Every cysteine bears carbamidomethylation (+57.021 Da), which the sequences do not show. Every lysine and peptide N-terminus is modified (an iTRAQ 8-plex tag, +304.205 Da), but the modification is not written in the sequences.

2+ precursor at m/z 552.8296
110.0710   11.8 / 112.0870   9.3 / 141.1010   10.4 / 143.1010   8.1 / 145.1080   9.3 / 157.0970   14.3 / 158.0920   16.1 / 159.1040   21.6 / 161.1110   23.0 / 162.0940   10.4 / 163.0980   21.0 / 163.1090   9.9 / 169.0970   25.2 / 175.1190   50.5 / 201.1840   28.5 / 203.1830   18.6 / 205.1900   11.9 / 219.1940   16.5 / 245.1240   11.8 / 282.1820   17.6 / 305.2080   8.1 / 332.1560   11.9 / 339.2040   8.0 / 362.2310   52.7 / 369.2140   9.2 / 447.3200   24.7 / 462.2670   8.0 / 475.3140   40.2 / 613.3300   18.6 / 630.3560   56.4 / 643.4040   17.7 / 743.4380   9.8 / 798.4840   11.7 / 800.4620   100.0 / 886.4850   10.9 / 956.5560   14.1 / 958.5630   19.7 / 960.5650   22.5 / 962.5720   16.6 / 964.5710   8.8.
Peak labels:
m/z 175.12: y1
m/z 462.27: y4
m/z 630.36: y6
m/z 743.44: y7
m/z 362.23: b1
m/z 475.31: b2
m/z 643.40: b4
m/z 158.09: y1-NH3
m/z 245.12: y2-NH3
m/z 332.16: y3-NH3
m/z 613.33: y6-NH3
m/z 447.32: a2
m/z 282.18: int(LPA)
m/z 369.21: int(PALS)
m/z 112.09: R-NH3 immonium
Best hit: GLPALSSR
Reliability: 0.90
PTMs: only the fixed ones; Backbone bonds with an ion: 4 of 7; Organism: Phaeodactylum tricornutum; Measured neutral mass: 1103.645 Da; Order not shown by the fragments: P3-A4, L5-S7

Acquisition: The specimen is from Phaeodactylum tricornutum. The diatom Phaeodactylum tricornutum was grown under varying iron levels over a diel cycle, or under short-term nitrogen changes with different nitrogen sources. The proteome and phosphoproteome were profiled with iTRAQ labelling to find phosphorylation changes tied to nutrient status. Experimental condition: material: cells. The digest was prepared with trypsin. The measurements were made on LTQ Orbitrap Velos.